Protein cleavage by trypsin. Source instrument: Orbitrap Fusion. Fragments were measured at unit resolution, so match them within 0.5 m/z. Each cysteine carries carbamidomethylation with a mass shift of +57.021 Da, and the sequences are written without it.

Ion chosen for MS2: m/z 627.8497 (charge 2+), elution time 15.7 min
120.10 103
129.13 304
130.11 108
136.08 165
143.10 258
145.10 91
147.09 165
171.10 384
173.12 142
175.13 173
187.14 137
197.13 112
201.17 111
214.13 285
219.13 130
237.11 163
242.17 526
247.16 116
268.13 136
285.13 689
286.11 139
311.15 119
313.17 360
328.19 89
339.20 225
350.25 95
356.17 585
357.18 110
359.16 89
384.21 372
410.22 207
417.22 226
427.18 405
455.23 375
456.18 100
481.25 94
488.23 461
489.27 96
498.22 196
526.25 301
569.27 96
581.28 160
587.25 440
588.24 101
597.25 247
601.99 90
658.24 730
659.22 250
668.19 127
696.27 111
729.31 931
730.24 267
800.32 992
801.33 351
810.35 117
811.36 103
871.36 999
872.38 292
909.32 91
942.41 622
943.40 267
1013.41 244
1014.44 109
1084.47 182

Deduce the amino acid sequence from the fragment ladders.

Precursor record: m/z 627.8497 | charge 2+ | neutral mass 1253.685 Da.

Series: y; read from: C-terminus; start: water plus a proton (19.018):
y1 175.13: +156.11 = R
y3 417.22: +242.09 = possibly E + L/I, or K/Q + N
y4 488.23: +71.01 = A
y5 587.25: +99.02 = V
y6 658.24: +70.99 = A
y7 729.31: +71.07 = A
y8 800.32: +71.01 = A
y9 871.36: +71.04 = A
y10 942.41: +71.05 = A
y11 1013.41: +71.00 = A
y12 1084.47: +71.06 = A
Beyond the last y ion, up to the whole peptide (MH+): 170.22 = possibly A + V, or G + L/I

b series, N-terminal residue first, counted from a proton (1.007):
b2 171.10: +170.09 = possibly A + V, or G + L/I
b3 242.17: +71.07 = A
b4 313.17: +71.00 = A
b5 384.21: +71.04 = A
b6 455.23: +71.02 = A
b7 526.25: +71.02 = A
b8 597.25: +71.00 = A
b9 668.19: +70.94 = A

Sequence with mass gaps: {170.09}AAAAAAAVA{242.09}R.

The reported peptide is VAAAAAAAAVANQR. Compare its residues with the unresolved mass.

170.09 Da is VA, whose residues add up to 170.106.
242.09 Da is NQ, whose residues add up to 242.102.
Whole peptide: calculated 1253.684 Da, measured 1253.685.

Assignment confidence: 0.99
Identified fragments:
871.36	y(9)+
800.32	y(8)+
729.31	y(7)+
658.24	y(6)+
285.13	y(2)-H2O+ or a(4)+
942.41	y(10)+
356.17	a(5)+
242.17	b(3)+
488.23	y(4)+
587.25	y(5)+
427.18	a(6)+
171.10	b(2)+
455.23	b(6)+
384.21	b(5)+
313.17	b(4)+
801.33	y(8)+ 13C
526.25	b(7)+
872.38	y(9)+ 13C
214.13	a(3)+
730.24	y(7)+ 13C
943.40	y(10)+ 13C
143.10	a(2)+
659.22	y(6)+ 13C
597.25	b(8)+
1013.41	y(11)+
417.22	y(3)+
1084.47	y(12)+
175.13	y(1)+
668.19	b(9)+
1014.44	y(11)+ 13C
588.24	y(5)+ 13C
456.18	b(6)+ 13C
569.27	y(5)-H2O+ or a(8)+
489.27	y(4)+ 13C